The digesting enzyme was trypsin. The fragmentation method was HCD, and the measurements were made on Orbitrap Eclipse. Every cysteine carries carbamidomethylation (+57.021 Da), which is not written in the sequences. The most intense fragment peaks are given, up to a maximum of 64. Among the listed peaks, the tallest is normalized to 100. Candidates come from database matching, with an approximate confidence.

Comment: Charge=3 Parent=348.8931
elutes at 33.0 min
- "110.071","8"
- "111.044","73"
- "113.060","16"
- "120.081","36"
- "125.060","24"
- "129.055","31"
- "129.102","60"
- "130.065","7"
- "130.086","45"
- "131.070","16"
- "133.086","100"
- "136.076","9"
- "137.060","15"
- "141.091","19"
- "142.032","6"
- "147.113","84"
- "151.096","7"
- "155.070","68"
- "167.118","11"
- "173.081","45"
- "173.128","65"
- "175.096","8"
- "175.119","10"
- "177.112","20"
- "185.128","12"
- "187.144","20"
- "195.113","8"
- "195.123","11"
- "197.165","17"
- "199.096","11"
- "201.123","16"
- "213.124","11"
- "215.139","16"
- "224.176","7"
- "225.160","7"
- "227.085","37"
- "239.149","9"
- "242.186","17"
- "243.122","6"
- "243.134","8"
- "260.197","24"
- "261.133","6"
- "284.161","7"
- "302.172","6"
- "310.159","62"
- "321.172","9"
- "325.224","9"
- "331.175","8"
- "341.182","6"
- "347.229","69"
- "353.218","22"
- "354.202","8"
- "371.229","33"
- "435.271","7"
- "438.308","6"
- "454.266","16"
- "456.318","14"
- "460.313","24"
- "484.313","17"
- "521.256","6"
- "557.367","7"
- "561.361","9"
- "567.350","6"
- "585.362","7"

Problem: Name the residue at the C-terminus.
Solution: K, lysine.

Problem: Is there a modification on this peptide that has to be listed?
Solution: None to report.

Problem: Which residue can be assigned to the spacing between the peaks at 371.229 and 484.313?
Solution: Peak-to-peak difference 113.084; matches leucine or isoleucine (L/I), residue mass 113.084.

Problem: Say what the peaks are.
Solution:
147.113	y1
260.197	y2
347.229	y3
460.313	y4
561.361	y5
242.186	b2
371.229	b3
484.313	b4
585.362	b5
129.102	y1-H2O
130.086	y1-NH3
224.176	b2-H2O
225.160	b2-NH3
353.218	b3-H2O
354.202	b3-NH3
177.112	b3-H2O++
567.350	b5-H2O
456.318	a4
557.367	a5
284.161	TIS-H2O internal
302.172	TIS internal

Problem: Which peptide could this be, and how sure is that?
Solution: KLEITISIK
Match confidence: very strong, 99%
Close rivals: none close

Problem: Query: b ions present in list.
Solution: b2, b3, b4 and b5.